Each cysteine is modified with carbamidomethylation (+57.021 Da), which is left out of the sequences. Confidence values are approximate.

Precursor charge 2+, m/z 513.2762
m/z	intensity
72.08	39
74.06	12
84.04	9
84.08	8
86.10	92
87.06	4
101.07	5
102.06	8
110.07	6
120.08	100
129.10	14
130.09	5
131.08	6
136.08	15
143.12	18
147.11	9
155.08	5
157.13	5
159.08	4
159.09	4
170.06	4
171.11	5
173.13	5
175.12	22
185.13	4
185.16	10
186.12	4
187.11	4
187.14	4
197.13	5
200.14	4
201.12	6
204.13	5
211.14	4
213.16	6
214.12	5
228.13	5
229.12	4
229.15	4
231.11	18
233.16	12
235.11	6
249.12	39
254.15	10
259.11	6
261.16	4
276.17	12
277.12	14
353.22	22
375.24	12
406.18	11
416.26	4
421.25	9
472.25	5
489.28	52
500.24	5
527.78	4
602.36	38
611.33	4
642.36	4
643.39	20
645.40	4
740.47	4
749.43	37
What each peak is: imm(F) 120.08, imm(L/I) 86.10, y4 489.28, imm(V) 72.08, a2 249.12, y5 602.36, y6 749.43, y1 175.12, b2 277.12, y3 375.24, FL-CO internal 233.16, imm(T) 74.06, y2 276.17, b3-H2O 406.18, imm(E-H2O) 84.04, a1 102.06, b2-H2O 259.11, VT internal 201.12, LN internal 228.13, VT-CO internal 173.13, y4-NH3 472.25, NV internal 214.12, FL internal 261.16, LN-CO internal 200.14, imm(N) 87.06, NV-CO internal 186.12
Match: EFFLNVTR
How sure: 0.99
Theoretical neutral mass: 1024.5342 Da; Error: +3.6 ppm; Matched intensity: 67%; Order not shown by the fragments: E1-F2

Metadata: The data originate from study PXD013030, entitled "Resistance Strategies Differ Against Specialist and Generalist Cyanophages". Recorded for this sample: organism: Synechococcus; treatment: cyanophage infection. Enzyme used for proteolysis: trypsin. Run on Q Exactive, fragmented with HCD.